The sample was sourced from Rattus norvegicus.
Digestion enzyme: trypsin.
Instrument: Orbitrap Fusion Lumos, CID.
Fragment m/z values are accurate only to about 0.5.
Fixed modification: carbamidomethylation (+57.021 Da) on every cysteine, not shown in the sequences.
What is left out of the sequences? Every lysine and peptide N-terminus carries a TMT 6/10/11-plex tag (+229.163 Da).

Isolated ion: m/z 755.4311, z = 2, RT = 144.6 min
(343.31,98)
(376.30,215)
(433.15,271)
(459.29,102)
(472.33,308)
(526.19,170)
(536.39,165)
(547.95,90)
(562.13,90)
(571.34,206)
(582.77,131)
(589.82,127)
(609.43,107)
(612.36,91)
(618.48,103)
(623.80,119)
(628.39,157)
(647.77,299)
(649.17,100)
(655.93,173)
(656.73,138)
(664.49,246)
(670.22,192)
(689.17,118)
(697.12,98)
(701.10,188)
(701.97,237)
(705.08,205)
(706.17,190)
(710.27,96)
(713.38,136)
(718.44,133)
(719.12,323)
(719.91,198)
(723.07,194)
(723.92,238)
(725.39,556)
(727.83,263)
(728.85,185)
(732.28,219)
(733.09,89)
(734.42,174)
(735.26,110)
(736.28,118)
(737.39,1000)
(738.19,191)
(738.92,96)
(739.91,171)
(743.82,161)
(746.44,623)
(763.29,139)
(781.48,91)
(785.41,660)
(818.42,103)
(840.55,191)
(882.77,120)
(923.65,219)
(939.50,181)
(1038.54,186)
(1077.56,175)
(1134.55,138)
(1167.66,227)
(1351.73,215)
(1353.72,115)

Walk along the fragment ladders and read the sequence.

Precursor neutral mass is 1508.848 Da (m/z 755.4311, charge state 2+).

Starting from water plus a proton (19.018), the y series reads from the C-terminus:
y1 376.30: +357.28 = K(+229.16)
y2 433.15: +56.85 = G
y4 725.39: +292.24 = possibly E + Y
y5 840.55: +115.16 = D
y6 939.50: +98.95 = V
y7 1038.54: +99.04 = V
y8 1167.66: +129.12 = E
From the end of the y ladder to the whole peptide (MH+): 342.19 = L/I with the terminal +229.16

b series from the N-terminal end, starting value H+ (1.007):
b1 343.31: +342.30 = L/I with the terminal +229.16
b2 472.33: +129.02 = E
b3 571.34: +99.01 = V
b5 785.41: +214.07 = possibly D + V, or L/I + T
b7 1077.56: +292.15 = possibly E + Y
b8 1134.55: +56.99 = G
(MH+ - H2O) less the final b ion: 357.29 = K(+229.16)

Combined: LEVVD[gap 292.15]GK. These steps give only the mass of each gap. Mass does not tell L from I, so L stands for either.

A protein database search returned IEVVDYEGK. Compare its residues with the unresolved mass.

- YE: calculated 292.106, observed 292.15
Calculated mass 1508.849 Da; observed 1508.848 Da.

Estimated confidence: very strong, 99%
What each peak is: 376.30 is y1, 433.15 is y2, 725.39 is y4, 840.55 is y5, 939.50 is y6, 1038.54 is y7, 1167.66 is y8, 343.31 is b1, 472.33 is b2, 571.34 is b3, 785.41 is b5, 1077.56 is b7, 1134.55 is b8, 746.44 is precursor-H2O++